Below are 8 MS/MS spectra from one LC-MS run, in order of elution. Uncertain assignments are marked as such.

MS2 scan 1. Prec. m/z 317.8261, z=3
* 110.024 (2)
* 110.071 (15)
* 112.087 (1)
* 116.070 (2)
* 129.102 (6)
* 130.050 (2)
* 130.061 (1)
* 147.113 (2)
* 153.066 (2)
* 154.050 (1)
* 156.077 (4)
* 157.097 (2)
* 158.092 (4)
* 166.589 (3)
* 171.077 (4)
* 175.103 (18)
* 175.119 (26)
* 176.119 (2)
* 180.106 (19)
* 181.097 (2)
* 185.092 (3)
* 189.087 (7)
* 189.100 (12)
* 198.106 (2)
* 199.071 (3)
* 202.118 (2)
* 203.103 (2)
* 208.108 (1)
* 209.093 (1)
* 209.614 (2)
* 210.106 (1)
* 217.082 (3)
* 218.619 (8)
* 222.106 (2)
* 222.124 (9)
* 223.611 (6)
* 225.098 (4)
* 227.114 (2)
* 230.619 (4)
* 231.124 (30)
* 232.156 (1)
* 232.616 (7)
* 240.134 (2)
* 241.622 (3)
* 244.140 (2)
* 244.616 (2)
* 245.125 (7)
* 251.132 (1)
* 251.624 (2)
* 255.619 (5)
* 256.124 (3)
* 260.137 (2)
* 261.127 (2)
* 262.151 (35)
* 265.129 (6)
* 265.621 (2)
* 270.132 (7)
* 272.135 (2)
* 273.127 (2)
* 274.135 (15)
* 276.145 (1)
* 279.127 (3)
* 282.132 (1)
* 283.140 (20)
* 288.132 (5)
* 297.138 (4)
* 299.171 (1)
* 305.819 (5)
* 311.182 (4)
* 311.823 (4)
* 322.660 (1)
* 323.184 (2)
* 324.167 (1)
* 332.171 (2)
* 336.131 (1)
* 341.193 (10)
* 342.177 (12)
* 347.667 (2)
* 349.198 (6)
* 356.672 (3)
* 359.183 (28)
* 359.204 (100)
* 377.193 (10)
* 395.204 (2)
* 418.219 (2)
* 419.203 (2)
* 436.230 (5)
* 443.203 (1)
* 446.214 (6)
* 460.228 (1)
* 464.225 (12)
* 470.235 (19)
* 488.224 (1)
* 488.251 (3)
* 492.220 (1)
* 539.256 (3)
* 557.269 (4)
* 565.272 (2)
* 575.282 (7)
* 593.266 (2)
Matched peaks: 175.119 -> y1, 262.151 -> y2, 359.204 -> y3, 180.106 -> y3 2+, 488.251 -> y4, 575.282 -> y5, 356.672 -> y6 2+, 240.134 -> b2, 377.193 -> b3, 189.100 -> b3 2+, 464.225 -> b4, 232.616 -> b4 2+, 593.266 -> b5, 297.138 -> b5 2+, 158.092 -> y1-NH3, 244.140 -> y2-H2O, 245.125 -> y2-NH3, 341.193 -> y3-H2O, 342.177 -> y3-NH3, 470.235 -> y4-H2O, 557.269 -> y5-H2O, 347.667 -> y6-H2O 2+, 222.124 -> b2-H2O, 359.183 -> b3-H2O, 446.214 -> b4-H2O, 223.611 -> b4-H2O 2+, 288.132 -> b5-H2O 2+, 349.198 -> a3, 436.230 -> a4, 565.272 -> a5, 311.823 -> prec-H2O 3+, 157.097 -> int PS-CO, 185.092 -> int PS, 189.087 -> int SE-CO, 199.071 -> int SE-H2O, 217.082 -> int SE, 225.098 -> int HS, 110.071 -> immonium H, 112.087 -> immonium R-NH3
Rank 1: (pyro)-QKHSEPSR
P(correct): 0.99
Precursor error: -0.5 ppm; Cleavages seen: 6 of 7; Protein: Neurofilament light polypeptide (NEFL, P07196); Residues: 127-134

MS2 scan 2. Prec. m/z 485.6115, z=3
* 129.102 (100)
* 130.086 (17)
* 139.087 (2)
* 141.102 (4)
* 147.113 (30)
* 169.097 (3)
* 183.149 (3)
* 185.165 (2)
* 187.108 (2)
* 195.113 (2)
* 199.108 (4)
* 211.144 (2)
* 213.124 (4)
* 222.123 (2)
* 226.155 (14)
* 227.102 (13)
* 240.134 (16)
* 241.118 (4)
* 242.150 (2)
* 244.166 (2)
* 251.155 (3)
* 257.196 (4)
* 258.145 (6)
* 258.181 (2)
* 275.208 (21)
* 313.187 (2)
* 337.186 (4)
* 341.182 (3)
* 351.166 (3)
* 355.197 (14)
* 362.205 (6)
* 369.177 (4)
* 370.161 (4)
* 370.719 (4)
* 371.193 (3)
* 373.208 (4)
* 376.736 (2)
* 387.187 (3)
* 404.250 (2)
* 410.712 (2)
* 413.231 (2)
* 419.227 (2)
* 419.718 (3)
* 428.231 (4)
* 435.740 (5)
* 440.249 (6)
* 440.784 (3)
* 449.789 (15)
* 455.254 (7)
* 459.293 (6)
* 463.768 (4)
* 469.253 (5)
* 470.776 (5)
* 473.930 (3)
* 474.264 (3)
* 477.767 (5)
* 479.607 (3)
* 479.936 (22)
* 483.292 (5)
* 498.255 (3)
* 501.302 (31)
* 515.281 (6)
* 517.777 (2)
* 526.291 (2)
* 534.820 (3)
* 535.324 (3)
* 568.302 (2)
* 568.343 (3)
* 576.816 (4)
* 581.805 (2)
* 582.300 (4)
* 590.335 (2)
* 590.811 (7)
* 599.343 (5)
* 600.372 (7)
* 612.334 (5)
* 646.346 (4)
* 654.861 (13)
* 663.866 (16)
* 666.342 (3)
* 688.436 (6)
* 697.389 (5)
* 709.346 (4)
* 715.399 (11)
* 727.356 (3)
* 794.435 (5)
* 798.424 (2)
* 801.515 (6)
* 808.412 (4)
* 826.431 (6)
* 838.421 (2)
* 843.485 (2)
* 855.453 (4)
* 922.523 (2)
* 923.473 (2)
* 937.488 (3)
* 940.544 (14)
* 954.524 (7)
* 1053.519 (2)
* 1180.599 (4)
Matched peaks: 147.113 -> y1, 275.208 -> y2, 404.250 -> y3, 501.302 -> y4, 251.155 -> y4 2+, 600.372 -> y5, 715.399 -> y6, 843.485 -> y7, 940.544 -> y8, 470.776 -> y8 2+, 534.820 -> y9 2+, 599.343 -> y10 2+, 663.866 -> y11 2+, 258.145 -> b2, 387.187 -> b3, 515.281 -> b4, 612.334 -> b5, 370.719 -> b6 2+, 855.453 -> b7, 428.231 -> b7 2+, 954.524 -> b8, 477.767 -> b8 2+, 526.291 -> b9 2+, 590.811 -> b10 2+, 654.861 -> b11 2+, 129.102 -> y1-H2O, 130.086 -> y1-NH3, 257.196 -> y2-H2O, 258.181 -> y2-NH3, 483.292 -> y4-H2O, 242.150 -> y4-H2O 2+, 697.389 -> y6-H2O, 590.335 -> y10-H2O 2+, 240.134 -> b2-H2O, 241.118 -> b2-NH3, 369.177 -> b3-H2O, 370.161 -> b3-NH3, 498.255 -> b4-NH3, 362.205 -> b6-NH3 2+, 419.227 -> b7-H2O 2+, 419.718 -> b7-NH3 2+, 469.253 -> b8-NH3 2+, 517.777 -> b9-NH3 2+, 581.805 -> b10-H2O 2+, 582.300 -> b10-NH3 2+, 646.346 -> b11-NH3 2+, 479.607 -> prec-H2O 3+, 479.936 -> prec-NH3 3+, 199.108 -> int PE-CO, 226.155 -> int KP, 227.102 -> int PE, 337.186 -> int EKP-H2O, 341.182 -> int PKD, 355.197 -> int EKP, 440.249 -> int PKDV, 666.342 -> int PKDVPE, 535.324 -> y9 2+ isotope
Rank 1: KEEKPKDVPEKK
P(correct): 0.99
Precursor error: -0.9 ppm; Cleavages seen: 11 of 11; Protein: Neurofilament medium polypeptide (NEFM, P07197); Residues: 721-732

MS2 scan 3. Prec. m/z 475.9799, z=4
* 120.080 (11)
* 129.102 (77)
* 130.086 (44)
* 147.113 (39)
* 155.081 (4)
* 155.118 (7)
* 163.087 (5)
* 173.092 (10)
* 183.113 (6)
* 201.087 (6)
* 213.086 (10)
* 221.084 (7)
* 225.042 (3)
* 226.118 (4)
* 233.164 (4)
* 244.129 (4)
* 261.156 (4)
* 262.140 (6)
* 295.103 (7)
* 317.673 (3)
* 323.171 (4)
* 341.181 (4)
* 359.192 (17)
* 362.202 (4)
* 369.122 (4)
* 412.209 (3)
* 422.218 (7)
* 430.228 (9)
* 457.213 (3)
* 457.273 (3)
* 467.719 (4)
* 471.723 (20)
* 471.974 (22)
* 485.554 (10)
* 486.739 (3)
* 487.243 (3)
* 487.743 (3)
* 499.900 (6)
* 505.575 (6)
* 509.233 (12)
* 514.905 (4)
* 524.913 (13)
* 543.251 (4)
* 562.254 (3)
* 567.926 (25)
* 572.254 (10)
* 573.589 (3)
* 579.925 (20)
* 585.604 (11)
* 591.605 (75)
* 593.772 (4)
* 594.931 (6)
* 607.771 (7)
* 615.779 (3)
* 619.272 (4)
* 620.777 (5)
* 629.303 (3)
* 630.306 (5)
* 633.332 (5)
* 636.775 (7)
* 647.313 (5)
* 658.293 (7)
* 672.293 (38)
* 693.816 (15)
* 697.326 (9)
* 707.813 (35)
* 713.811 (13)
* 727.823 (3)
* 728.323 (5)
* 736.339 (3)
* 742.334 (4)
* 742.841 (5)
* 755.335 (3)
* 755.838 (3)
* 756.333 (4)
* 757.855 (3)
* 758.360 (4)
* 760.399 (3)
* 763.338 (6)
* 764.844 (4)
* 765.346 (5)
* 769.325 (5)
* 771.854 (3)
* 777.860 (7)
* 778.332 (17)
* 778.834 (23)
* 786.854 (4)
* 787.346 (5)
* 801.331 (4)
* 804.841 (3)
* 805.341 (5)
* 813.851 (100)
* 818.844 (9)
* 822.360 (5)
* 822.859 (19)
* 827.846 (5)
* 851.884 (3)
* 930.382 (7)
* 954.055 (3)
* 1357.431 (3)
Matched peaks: 147.113 -> y1, 262.140 -> y2, 359.192 -> y3, 430.228 -> y4, 630.306 -> y6, 422.218 -> y8 2+, 486.739 -> y9 2+, 615.779 -> y11 2+, 758.360 -> y13 2+, 786.854 -> y14 2+, 524.913 -> y14 3+, 567.926 -> y15 3+, 591.605 -> y16 3+, 736.339 -> b13 2+, 771.854 -> b14 2+, 514.905 -> b14 3+, 585.604 -> b16 3+, 129.102 -> y1-H2O, 130.086 -> y1-NH3, 244.129 -> y2-H2O, 341.181 -> y3-H2O, 777.860 -> y14-H2O 2+, 183.113 -> b2-NH3, 727.823 -> b13-NH3 2+, 763.338 -> b14-NH3 2+, 471.723 -> prec-NH3 4+, 471.974 -> prec-NH3 4+ isotope, 487.243 -> y9 2+ isotope, 487.743 -> y9 2+ 2nd isotope, 728.323 -> b13-NH3 2+ isotope
Rank 1: KAEGEREEEGRAEAPDK
P(correct): 0.99
Precursor error: -0.9 ppm; Cleavages seen: 12 of 16; Protein: Microtubule-associated protein 1A (MAP1A, P78559); Residues: 1911-1927

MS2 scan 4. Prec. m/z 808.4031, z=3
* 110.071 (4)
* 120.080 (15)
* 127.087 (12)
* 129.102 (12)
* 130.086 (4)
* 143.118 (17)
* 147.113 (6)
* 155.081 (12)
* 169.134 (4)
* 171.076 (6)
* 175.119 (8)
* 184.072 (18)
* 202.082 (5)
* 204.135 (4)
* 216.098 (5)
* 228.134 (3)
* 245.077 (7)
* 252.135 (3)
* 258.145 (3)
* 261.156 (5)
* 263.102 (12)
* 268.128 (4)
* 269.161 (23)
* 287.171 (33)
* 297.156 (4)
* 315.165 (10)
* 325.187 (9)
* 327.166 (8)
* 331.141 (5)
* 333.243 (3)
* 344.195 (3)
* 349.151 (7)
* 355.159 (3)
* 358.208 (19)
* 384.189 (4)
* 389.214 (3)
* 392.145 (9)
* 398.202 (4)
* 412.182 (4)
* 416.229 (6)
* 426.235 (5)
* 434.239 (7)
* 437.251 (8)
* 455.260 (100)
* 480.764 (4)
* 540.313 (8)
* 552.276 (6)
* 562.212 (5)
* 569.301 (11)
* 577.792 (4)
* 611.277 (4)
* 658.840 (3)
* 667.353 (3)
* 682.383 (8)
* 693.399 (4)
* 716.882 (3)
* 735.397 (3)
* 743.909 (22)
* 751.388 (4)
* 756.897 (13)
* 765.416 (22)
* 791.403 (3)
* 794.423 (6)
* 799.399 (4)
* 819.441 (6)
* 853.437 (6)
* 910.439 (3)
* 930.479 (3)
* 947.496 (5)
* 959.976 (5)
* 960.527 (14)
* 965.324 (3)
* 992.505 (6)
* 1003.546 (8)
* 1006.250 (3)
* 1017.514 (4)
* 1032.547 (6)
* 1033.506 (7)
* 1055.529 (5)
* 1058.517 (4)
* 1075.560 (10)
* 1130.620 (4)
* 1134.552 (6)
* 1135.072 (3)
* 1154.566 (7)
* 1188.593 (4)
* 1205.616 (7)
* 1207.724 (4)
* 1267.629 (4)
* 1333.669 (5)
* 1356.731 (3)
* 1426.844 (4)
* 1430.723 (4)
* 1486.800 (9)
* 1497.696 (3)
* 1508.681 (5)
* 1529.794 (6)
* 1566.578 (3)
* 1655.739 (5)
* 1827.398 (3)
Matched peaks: 147.113 -> y1, 204.135 -> y2, 261.156 -> y3, 358.208 -> y4, 455.260 -> y5, 228.134 -> y5 2+, 569.301 -> y6, 682.383 -> y7, 819.441 -> y8, 1205.616 -> y11, 667.353 -> y12 2+, 716.882 -> y13 2+, 1529.794 -> y14, 765.416 -> y14 2+, 202.082 -> b3, 315.165 -> b4, 1033.506 -> b19 2+, 129.102 -> y1-H2O, 130.086 -> y1-NH3, 552.276 -> y6-NH3, 1188.593 -> y11-NH3, 658.840 -> y12-NH3 2+, 756.897 -> y14-NH3 2+, 184.072 -> b3-H2O, 297.156 -> b4-H2O, 287.171 -> a4, 252.135 -> int PPG, 258.145 -> int SGI, 325.187 -> int PVQ, 392.145 -> int FDE, 426.235 -> int TPVQ, 110.071 -> immonium H, 120.080 -> immonium F
Rank 1: GSGIFDESTPVQTRQ(deam)HLNPPGGK
P(correct): 0.50
Lower-ranked matches: GSGIFDESTPVQ(deam)TRQHLNPPGGK 0.45
The peaks do not settle the modification site.
Protein: Jupiter microtubule associated homolog 2 (JPT2, Q9H910); Residues: 68-90

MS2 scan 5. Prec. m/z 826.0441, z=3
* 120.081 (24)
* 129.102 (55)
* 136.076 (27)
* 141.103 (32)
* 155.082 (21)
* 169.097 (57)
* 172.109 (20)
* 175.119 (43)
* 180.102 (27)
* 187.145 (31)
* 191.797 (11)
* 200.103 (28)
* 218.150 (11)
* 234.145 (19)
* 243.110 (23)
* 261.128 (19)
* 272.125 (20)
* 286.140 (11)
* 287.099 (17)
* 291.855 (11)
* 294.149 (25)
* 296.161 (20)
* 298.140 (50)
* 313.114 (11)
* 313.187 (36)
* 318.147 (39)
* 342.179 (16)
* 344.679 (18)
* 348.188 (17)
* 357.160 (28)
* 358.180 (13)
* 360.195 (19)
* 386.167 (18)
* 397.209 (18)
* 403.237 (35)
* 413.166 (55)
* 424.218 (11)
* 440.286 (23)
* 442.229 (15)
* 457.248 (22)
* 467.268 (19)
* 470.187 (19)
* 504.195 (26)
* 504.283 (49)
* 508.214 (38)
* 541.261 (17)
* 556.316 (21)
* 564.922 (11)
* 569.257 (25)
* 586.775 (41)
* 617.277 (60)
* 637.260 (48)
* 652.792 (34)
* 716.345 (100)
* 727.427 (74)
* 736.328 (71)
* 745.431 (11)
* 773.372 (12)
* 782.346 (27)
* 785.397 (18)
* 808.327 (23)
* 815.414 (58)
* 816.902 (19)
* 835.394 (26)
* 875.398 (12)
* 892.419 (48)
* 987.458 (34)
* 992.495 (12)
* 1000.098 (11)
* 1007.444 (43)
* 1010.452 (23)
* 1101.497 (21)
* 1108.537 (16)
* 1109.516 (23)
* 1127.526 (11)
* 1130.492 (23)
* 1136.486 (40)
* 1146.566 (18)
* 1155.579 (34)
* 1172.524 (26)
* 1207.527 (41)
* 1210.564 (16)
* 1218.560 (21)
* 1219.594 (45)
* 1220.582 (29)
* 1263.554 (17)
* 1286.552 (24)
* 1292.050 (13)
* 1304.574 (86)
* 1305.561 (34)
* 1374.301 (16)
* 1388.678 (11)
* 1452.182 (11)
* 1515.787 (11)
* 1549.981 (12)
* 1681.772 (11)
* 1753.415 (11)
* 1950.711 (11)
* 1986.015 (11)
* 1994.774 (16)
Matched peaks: 234.145 -> y2, 348.188 -> y3, 508.214 -> y4, 637.260 -> y5, 736.328 -> y6, 835.394 -> y7, 892.419 -> y8, 1007.444 -> y9, 1136.486 -> y10, 1207.527 -> y11, 1304.574 -> y12, 652.792 -> y12 2+, 357.160 -> b3, 504.195 -> b4, 617.277 -> b5, 716.345 -> b6, 815.414 -> b7, 987.458 -> b9, 1101.497 -> b10, 129.102 -> y1-H2O, 875.398 -> y8-NH3, 1286.552 -> y12-H2O, 1108.537 -> b11-CH4SO, 272.125 -> int VGD, 287.099 -> int GDN, 298.140 -> int PAE, 360.195 -> int VM(ox)L, 386.167 -> int VGDN, 413.166 -> int PAED, 457.248 -> int PVM(ox)L, 470.187 -> int PAEDG, 556.316 -> int PVM(ox)LV, 569.257 -> int PAEDGV
Rank 1: C(cam)PVM(ox)LVVGDNAPAEDGVVEC(cam)NSK
P(correct): 0.99
Precursor error: +1.0 ppm; Cleavages seen: 18 of 22; Protein: Protein NDRG4 (NDRG4, Q9ULP0); Residues: 227-249

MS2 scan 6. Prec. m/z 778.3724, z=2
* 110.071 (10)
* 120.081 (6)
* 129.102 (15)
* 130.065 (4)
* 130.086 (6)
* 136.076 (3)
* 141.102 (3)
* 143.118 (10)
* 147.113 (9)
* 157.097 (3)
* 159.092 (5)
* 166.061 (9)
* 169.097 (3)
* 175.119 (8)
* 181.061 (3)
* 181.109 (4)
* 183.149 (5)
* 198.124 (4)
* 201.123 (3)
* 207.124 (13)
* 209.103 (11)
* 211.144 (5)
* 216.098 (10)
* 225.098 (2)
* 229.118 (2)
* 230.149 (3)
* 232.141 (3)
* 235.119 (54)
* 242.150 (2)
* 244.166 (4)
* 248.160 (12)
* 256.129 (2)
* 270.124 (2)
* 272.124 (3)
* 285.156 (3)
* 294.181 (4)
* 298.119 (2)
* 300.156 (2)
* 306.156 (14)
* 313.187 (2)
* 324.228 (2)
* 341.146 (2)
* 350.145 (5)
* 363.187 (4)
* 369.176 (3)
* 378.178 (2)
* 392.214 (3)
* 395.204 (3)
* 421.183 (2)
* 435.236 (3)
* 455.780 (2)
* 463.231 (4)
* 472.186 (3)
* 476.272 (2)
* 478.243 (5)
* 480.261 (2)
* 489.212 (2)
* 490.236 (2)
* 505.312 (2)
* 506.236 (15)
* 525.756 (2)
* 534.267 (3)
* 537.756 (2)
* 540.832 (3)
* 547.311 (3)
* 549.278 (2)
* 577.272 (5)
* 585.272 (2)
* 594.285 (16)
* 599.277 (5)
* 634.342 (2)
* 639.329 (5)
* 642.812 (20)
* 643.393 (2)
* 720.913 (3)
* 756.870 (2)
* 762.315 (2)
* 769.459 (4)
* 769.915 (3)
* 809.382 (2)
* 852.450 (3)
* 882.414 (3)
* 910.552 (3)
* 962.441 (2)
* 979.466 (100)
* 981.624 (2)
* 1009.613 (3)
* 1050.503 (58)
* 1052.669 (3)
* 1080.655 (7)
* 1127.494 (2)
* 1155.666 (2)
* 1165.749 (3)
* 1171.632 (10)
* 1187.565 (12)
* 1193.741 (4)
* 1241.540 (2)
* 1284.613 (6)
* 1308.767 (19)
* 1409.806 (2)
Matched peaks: 175.119 -> y1, 232.141 -> y2, 395.204 -> y3, 639.329 -> y5, 882.414 -> y7, 979.466 -> y8, 490.236 -> y8 2+, 1050.503 -> y9, 525.756 -> y9 2+, 1187.565 -> y10, 594.285 -> y10 2+, 1284.613 -> y11, 642.812 -> y11 2+, 157.097 -> b1, 272.124 -> b2, 369.176 -> b3, 506.236 -> b4, 577.272 -> b5, 378.178 -> y3-NH3, 962.441 -> y8-NH3, 129.102 -> a1, 478.243 -> a4, 549.278 -> a5, 141.102 -> int AP-CO, 169.097 -> int AP, 181.109 -> int HA-CO, 207.124 -> int PH-CO, 209.103 -> int HA, 235.119 -> int PH, 306.156 -> int PHA, 341.146 -> int PNE, 350.145 -> int DPH, 421.183 -> int DPHA, 472.186 -> int PNEM, 585.272 -> int PNEML, 110.071 -> immonium H, 136.076 -> immonium Y
Rank 1: (carb)-IDPHAPNEMLYGR
P(correct): 0.99
Precursor error: +3.4 ppm; Cleavages seen: 10 of 12; Protein: Glutathione S-transferase LANCL1 (LANCL1, O43813); Residues: 143-155

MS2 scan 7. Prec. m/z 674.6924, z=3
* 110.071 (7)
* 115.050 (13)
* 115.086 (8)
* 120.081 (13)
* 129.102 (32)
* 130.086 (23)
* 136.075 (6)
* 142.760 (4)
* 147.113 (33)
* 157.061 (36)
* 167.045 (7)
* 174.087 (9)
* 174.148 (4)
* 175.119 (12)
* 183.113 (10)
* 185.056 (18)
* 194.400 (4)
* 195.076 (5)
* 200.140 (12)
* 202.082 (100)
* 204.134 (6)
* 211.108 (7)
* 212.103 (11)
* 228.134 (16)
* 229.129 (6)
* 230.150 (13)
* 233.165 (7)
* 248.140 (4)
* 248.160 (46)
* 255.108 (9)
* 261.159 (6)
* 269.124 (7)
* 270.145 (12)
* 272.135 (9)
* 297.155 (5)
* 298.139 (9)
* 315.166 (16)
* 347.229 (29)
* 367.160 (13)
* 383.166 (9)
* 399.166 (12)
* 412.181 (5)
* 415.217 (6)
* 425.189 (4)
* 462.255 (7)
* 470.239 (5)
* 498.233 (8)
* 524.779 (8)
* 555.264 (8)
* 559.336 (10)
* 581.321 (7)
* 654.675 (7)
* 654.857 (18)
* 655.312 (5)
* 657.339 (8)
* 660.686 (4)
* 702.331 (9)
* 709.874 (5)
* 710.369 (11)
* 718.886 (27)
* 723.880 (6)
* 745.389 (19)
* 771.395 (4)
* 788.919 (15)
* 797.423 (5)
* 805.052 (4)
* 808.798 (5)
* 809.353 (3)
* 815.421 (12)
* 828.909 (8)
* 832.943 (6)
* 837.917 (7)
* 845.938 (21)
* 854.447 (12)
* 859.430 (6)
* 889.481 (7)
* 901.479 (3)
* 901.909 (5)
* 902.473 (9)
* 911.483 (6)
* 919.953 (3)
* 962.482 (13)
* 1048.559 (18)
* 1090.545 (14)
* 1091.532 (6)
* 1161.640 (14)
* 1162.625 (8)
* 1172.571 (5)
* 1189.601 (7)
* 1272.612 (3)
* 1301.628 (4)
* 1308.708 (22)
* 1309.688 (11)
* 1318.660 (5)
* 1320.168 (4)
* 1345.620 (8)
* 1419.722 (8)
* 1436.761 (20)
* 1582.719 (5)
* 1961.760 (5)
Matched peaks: 147.113 -> y1, 248.160 -> y2, 347.229 -> y3, 462.255 -> y4, 745.389 -> y6, 901.479 -> y7, 1048.559 -> y8, 524.779 -> y8 2+, 1161.640 -> y9, 581.321 -> y9 2+, 1308.708 -> y10, 654.857 -> y10 2+, 1436.761 -> y11, 718.886 -> y11 2+, 797.423 -> y12 2+, 854.447 -> y13 2+, 202.082 -> b2, 315.166 -> b3, 129.102 -> y1-H2O, 130.086 -> y1-NH3, 230.150 -> y2-H2O, 1419.722 -> y11-NH3, 709.874 -> y11-H2O 2+, 710.369 -> y11-NH3 2+, 788.919 -> y12-NH3 2+, 845.938 -> y13-NH3 2+, 902.473 -> y14-NH3 2+, 185.056 -> b2-NH3, 297.155 -> b3-H2O, 298.139 -> b3-NH3, 412.181 -> b4-NH3, 174.087 -> a2, 200.140 -> int NL-CO, 228.134 -> int NL, 233.165 -> int FL-CO, 261.159 -> int FL, 272.135 -> int NR(cit), 399.166 -> int PWD, 498.233 -> int PWDV, 555.264 -> int RPWD, 120.081 -> immonium F
Rank 1: SNLNR(cit)QFLFRPWDVTK
P(correct): 0.99
Precursor error: +3.5 ppm; Cleavages seen: 13 of 15; Protein: Ubiquitin-like modifier-activating enzyme 1 (UBA1, P22314); Residues: 511-526

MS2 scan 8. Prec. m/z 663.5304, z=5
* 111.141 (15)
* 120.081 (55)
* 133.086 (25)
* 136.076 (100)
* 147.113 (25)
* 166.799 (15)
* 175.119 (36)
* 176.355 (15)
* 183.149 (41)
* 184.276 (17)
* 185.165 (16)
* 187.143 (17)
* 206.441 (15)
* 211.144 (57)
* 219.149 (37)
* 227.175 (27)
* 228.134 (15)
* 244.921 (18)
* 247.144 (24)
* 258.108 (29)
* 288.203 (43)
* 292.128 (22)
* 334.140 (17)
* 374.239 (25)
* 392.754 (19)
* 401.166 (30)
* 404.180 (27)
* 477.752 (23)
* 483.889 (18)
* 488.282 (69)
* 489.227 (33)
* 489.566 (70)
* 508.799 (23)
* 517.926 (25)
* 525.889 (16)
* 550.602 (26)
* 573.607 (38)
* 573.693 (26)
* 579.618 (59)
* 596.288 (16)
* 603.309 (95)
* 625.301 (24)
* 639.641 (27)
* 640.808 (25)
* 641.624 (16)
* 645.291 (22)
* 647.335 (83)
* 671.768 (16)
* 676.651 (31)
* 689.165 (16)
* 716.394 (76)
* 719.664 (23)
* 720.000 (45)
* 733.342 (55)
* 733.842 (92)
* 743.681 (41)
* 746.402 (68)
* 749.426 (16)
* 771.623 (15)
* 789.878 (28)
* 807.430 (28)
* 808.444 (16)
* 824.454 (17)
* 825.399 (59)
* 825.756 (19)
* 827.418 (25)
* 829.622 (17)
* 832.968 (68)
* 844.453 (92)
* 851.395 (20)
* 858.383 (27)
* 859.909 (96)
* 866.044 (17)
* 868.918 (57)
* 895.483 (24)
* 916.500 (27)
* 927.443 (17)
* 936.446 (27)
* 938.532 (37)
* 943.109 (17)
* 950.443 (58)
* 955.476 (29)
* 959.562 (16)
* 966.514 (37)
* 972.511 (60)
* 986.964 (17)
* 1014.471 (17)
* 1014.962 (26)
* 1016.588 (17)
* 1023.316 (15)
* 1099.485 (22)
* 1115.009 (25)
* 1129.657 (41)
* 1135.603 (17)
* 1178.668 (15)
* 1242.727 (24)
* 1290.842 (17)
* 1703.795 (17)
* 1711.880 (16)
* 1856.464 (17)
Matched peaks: 175.119 -> y1, 288.203 -> y2, 488.282 -> y4, 603.309 -> y5, 716.394 -> y6, 844.453 -> y7, 972.511 -> y8, 858.383 -> b7, 733.342 -> b12 2+, 489.227 -> b12 3+, 789.878 -> b13 2+, 825.399 -> b14 2+, 550.602 -> b14 3+, 868.918 -> b15 2+, 579.618 -> b15 3+, 950.443 -> b16 2+, 1014.471 -> b17 2+, 676.651 -> b17 3+, 719.664 -> b18 3+, 827.418 -> y7-NH3, 955.476 -> y8-NH3, 477.752 -> y8-H2O 2+, 859.909 -> b15-H2O 2+, 136.076 -> immonium Y, 489.566 -> b12 3+ isotope, 720.000 -> b18 3+ isotope, 733.842 -> b12 2+ isotope
Rank 1: QRSELEDRHQADIASYQEAIQQLDAELR with an M+1 precursor
P(correct): 0.85
Cleavages seen: 15 of 27; Protein: Neurofilament heavy polypeptide (NEFH, P12036); Residues: 345-372

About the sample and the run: Taxon: Homo sapiens. Recorded for this sample: clinical group: histologically normal; time: adult; material: spinal cord; extract: basic reversed-phase peptide fractionation; method: basic reversed-phase fractionation, LTQ Orbitrap Elite; fraction: 07. Proteins were digested with trypsin. Ion dissociation was performed by HCD.